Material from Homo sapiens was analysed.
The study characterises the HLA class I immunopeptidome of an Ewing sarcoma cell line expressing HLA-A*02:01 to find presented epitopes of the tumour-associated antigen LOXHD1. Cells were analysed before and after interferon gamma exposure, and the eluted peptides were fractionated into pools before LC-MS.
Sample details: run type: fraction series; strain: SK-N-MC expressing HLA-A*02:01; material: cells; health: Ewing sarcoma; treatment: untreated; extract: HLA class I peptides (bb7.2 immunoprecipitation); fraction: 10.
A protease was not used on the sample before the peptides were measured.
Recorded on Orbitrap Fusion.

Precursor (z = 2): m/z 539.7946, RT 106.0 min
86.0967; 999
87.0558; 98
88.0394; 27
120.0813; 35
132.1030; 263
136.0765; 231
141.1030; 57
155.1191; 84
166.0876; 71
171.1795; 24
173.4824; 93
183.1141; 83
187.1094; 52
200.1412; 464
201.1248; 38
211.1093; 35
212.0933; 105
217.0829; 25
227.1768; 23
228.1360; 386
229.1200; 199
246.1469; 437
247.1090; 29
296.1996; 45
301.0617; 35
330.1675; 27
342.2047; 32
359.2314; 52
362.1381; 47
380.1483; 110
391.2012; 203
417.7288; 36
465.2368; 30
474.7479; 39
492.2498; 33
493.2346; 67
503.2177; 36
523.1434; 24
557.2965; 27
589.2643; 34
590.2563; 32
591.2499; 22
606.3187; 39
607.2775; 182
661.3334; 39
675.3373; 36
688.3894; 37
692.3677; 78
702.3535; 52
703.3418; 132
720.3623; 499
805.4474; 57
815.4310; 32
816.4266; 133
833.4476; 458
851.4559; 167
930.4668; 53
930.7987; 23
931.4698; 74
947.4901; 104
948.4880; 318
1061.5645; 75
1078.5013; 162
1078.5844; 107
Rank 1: NLYTDIINI, firm, 99%
PTMs: none
Theoretical neutral mass: 1077.5706 Da
Mass error: +3.7 ppm
Matched intensity: 77%
Cleavages seen: 7 of 8
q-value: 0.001
Protein: Protein lifeguard 1 (GRINA, Q7Z429)
Protein's organism: Homo sapiens
Residues whose order the peaks leave open: N1-L2
Annotated peaks: 86.0967 is immonium L/I, 720.3623 is b6, 200.1412 is a2, 833.4476 is b7, 246.1469 is y2, 228.1360 is b2, 132.1030 is y1, 136.0765 is immonium Y, 391.2012 is b3, 229.1200 is y2-NH3, 607.2775 is b5, 851.4559 is y7, 816.4266 is b7-NH3, 703.3418 is b6-NH3, 380.1483 is internal YTD, 1078.5844 is parent, 947.4901 is b8, 87.0558 is a1, 692.3677 is a6, 493.2346 is internal LYTD, 805.4474 is a7, 930.4668 is b8-NH3, 702.3535 is b6-H2O, 359.2314 is y3, 362.1381 is internal YTD-H2O, 688.3894 is y6, 211.1093 is b2-NH3, 589.2643 is b5-H2O, 492.2498 is b4, 342.2047 is y3-NH3, 815.4310 is b7-H2O, 590.2563 is b5-NH3, 330.1675 is internal TDI, 88.0394 is immonium D, 217.0829 is internal TD, 227.1768 is internal II